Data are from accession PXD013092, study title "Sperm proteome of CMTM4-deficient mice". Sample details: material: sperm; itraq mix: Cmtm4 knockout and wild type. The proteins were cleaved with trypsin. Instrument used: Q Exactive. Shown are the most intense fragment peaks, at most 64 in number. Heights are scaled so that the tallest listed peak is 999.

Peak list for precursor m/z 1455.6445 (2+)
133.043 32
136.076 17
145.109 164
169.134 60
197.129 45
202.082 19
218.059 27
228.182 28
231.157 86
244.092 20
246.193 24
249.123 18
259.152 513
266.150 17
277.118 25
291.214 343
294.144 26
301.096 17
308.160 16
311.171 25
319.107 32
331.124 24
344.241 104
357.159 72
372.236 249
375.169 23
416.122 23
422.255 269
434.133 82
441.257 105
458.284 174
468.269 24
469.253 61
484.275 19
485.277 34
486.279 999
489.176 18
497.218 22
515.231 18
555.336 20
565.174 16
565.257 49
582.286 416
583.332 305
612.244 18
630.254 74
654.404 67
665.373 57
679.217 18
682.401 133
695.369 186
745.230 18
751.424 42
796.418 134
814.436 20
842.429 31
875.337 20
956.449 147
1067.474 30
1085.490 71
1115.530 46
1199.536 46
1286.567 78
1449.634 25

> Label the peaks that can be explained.
y1 = 291.21; y2 = 422.26; y3 = 582.29; y4 = 695.37; y5 = 796.42; y6 = 956.45; y7 = 1085.49; y8 = 1199.54; y9 = 1286.57; y10 = 1449.63; b1 = 259.15; b2 = 372.24; b3 = 486.28; b4 = 583.33; b5 = 682.40; b6 = 842.43; b9 = 1115.53; y3-NH3 = 565.26; y7-H2O = 1067.47; b3-H2O = 468.27; b3-NH3 = 469.25; b5-NH3 = 665.37; a1 = 231.16; a2 = 344.24; a3 = 458.28; a4 = 555.34; a5 = 654.40; a6 = 814.44; internal-PV-CO = 169.13; internal-PV = 197.13; internal-SN = 202.08; internal-C[Carbamidomethyl]G = 218.06; internal-NE = 244.09; internal-C[Carbamidomethyl]GT-H2O = 301.10; internal-NPV = 311.17; internal-C[Carbamidomethyl]GT = 319.11; internal-SNE = 331.12; internal-PVC[Carbamidomethyl] = 357.16; internal-C[Carbamidomethyl]TL = 375.17; internal-C[Carbamidomethyl]GTD = 434.13; internal-PVC[Carbamidomethyl]GT = 515.23; internal-PVC[Carbamidomethyl]GTD = 630.25; Imm-C(cam) = 133.04; Imm-Y = 136.08; intact tag = 145.11

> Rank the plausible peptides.
[iTRAQ4plex]-NLNPVC[Carbamidomethyl]GTDMNTYSNEC[Carbamidomethyl]TLC[Carbamidomethyl]MK[iTRAQ4plex]
Probability correct: 0.99
Other contenders: none

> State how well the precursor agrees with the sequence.
Calculated m/z: 1455.6438; error: +0.5 ppm.

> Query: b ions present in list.
b1, b2, b3, b4, b5, b6 and b9.